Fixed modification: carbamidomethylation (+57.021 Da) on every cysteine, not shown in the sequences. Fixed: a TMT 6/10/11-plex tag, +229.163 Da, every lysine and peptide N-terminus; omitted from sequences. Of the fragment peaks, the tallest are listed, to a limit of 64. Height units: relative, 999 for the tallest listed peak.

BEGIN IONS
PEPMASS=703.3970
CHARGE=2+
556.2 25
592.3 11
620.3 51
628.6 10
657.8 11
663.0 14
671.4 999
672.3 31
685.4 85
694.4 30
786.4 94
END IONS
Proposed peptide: unidentified

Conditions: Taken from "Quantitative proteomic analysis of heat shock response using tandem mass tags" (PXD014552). This one is from Saccharomyces cerevisiae. Recorded for this sample: run type: fraction series; method: TMT 2-plex, multinotch SPS-MS3, Orbitrap Fusion; fraction: fraction 20. Fragment tolerance: 0.5 m/z.